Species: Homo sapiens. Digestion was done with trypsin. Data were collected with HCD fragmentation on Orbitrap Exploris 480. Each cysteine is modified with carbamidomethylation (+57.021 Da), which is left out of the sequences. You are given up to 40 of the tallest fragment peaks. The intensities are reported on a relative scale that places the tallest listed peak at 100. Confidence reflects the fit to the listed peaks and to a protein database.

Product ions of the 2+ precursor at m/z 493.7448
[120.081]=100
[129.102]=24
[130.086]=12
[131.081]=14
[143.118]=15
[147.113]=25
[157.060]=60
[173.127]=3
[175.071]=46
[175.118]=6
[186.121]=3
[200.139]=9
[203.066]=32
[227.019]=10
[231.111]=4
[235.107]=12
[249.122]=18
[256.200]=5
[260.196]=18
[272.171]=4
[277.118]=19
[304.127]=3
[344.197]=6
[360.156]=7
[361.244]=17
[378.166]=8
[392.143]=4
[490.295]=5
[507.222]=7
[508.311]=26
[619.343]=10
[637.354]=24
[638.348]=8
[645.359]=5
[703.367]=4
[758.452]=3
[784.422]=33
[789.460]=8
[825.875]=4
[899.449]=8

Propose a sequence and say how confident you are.
SDFEFTLK
Estimated confidence: 99%

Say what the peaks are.
y1 +K (147.11), y2 +L (260.20), y3 +T (361.24), y4 +F (508.31), y5 +E (637.35), y6 +F (784.42), y7 +D (899.45), b2 +SD (203.07), y1-H2O (129.10), y1-NH3 (130.09), y5-H2O (619.34), a2 (175.07), FT-H2O internal (231.11), FT internal (249.12), FE internal (277.12), EFT-H2O internal (360.16), EFT internal (378.17), DFE internal (392.14), imm. F (120.08)

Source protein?
Chromosome-associated kinesin KIF4A (KIF4A, O95239), residues 130 to 137 (not unique: other genes encoding it, 1).

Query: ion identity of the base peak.
Ion imm. F is the peak at m/z 120.081: the immonium ion of phenylalanine.

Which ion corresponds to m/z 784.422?
m/z 784.422: y6, the last 6 residues (FEFTLK), charge 1+.